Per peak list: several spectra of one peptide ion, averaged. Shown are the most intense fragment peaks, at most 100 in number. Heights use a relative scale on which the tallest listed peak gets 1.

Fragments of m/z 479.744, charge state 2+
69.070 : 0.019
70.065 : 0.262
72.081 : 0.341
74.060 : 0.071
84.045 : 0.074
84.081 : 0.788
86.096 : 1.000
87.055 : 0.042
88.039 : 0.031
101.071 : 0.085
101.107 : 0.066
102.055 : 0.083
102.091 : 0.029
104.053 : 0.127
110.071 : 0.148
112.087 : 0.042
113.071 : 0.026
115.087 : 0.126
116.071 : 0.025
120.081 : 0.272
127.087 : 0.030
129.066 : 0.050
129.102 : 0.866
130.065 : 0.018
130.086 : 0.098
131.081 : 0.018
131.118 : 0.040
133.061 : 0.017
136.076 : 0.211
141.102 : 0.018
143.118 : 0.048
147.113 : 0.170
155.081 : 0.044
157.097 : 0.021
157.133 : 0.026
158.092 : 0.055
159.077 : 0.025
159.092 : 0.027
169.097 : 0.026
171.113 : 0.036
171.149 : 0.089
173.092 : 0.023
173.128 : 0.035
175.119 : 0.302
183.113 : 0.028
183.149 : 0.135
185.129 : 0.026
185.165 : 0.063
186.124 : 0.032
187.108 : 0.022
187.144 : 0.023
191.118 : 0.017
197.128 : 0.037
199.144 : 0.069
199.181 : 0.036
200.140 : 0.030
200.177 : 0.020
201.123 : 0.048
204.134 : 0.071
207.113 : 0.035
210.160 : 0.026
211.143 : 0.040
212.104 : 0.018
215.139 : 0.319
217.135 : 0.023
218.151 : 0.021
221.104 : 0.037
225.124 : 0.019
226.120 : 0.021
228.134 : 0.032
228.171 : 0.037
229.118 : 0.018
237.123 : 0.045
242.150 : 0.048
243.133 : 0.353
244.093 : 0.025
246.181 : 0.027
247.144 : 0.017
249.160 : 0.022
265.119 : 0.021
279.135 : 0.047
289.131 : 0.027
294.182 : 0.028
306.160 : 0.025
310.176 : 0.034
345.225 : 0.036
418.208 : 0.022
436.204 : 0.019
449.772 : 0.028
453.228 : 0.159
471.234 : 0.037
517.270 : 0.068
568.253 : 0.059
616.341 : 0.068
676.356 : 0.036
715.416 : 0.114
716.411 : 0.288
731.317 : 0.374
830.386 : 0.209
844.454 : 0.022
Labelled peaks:
* 175.119 = y1 +R
* 306.160 = y2 +M
* 453.228 = y3 +F
* 568.253 = y4 +D
* 731.317 = y5 +Y
* 830.386 = y6 +V
* 228.171 = b2 +KV
* 158.092 = y1-NH3
* 289.131 = y2-NH3
* 436.204 = y3-NH3
* 210.160 = b2-H2O
* 211.143 = b2-NH3
* 101.107 = a1
* 200.177 = a2
* 471.234 = p-NH3^2
* 72.081 = imm. V
* 84.081 = imm. K-NH3
* 88.039 = imm. D
* 104.053 = imm. M
* 112.087 = imm. R-NH3
* 120.081 = imm. F
* 136.076 = imm. Y
Suggested sequence: KVYDFMR (99%)
Modifications: none
Theoretical neutral mass: 957.4742 Da
Explained intensity: 34%

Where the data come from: Material from Escherichia coli was analysed. The technique used to fragment the peptides was HCD.